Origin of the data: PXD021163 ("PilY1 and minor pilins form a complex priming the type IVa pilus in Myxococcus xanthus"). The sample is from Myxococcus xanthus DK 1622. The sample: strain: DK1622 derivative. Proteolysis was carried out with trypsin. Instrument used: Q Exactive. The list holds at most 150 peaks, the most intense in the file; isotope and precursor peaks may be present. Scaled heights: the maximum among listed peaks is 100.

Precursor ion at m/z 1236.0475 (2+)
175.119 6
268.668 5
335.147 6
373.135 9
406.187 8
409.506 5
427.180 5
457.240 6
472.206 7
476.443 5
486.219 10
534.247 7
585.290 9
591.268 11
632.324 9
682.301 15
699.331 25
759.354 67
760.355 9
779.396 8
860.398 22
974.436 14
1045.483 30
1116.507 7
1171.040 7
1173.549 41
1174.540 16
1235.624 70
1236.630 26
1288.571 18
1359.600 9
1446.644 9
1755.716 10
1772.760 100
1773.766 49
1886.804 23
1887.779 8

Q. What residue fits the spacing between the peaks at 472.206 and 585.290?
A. The match is leucine or isoleucine (L/I): gap 113.084, residue mass 113.084.

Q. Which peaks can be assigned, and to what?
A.
* 175.119 = y1 +R
* 335.147 = y2 +C(cam)
* 406.187 = y3 +A
* 534.247 = y4 +Q
* 591.268 = y5 +G
* 759.354 = y7 +PA
* 860.398 = y8 +T
* 974.436 = y9 +N
* 1045.483 = y10 +A
* 1116.507 = y11 +A
* 1173.549 = y12 +G
* 1288.571 = y13 +D
* 1359.600 = y14 +A
* 1446.644 = y15 +S
* 1772.760 = y18 +PND
* 1886.804 = y19 +N
* 472.206 = b5
* 585.290 = b6 +L
* 699.331 = b7 +N
* 1755.716 = y18-NH3
* 682.301 = b7-NH3
* 373.135 = internal-DAGE
* 760.355 = y7 isotope
* 1773.766 = y18 isotope

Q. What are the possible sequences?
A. VDAGELNPNDSADGAANTPAGQAC(cam)R, 0.99

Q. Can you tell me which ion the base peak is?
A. Assignment for m/z 1772.760: y18, i.e. the last 18 residues (PNDSADGAANTPAGQACR), charge 1+.

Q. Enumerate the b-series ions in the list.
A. b5, b6 and b7.